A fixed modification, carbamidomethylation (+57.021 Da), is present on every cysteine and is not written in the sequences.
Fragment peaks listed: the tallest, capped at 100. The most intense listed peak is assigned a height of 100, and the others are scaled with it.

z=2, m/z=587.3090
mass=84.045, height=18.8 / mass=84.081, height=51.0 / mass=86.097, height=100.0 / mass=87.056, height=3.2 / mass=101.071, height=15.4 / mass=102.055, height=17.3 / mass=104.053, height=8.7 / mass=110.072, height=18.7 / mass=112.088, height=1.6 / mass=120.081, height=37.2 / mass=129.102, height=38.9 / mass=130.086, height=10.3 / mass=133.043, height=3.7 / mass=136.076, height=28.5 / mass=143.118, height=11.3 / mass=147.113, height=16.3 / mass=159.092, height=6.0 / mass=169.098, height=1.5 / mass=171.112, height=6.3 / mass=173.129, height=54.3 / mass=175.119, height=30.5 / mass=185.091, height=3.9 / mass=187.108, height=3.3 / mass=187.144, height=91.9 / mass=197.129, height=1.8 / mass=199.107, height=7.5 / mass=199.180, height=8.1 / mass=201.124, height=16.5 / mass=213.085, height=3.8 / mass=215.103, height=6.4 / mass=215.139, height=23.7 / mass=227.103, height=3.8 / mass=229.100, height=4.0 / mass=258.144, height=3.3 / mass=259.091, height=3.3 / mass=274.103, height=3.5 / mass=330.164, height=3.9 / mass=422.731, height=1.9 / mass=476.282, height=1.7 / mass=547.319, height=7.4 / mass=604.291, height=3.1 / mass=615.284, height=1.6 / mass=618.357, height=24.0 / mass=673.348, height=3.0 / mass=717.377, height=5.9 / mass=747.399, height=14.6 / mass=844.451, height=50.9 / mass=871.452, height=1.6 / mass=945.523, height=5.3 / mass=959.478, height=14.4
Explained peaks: 84.045 is immonium E-H2O; 86.097 is immonium L/I; 102.055 is immonium E; 112.088 is immonium R-NH3; 173.129 is int(LS-CO); 175.119 is y1; 185.091 is int(DP-CO); 187.144 is a2; 197.129 is b2-H2O; 199.107 is int(PE-CO); 201.124 is int(LS); 213.085 is int(DP); 215.139 is b2; 227.103 is int(PE); 330.164 is b3; 422.731 is y8++; 476.282 is y4; 547.319 is y5; 618.357 is y6; 747.399 is y7; 844.451 is y8; 959.478 is y9
Best candidate: TLDPEAATLSR
Probability: 99%
Modified residues: none
Formula: C49H84N14O19
Monoisotopic mass: 1172.6037 Da
Precursor error: -0.2 ppm
Explained intensity: 62%
Cleavages seen: 7 of 10
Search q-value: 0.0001
Precursor neutral mass: 1172.603 Da
Stretches of unproven order: T1-L2, T8-S10

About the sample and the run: The specimen is from Arabidopsis thaliana. Sample details: strain: Col-0; material: roots; treatment: naphthyl acetic acid; dose: 5 µM; time: 3 days after treatment (17 days growth); medium: 0.3x Murashige and Skoog, 1% sucrose, liquid; extract: anti-GFP co-immunoprecipitation of crosslinked microsomes. Peptides were produced with trypsin as the protease. The data come from Q Exactive.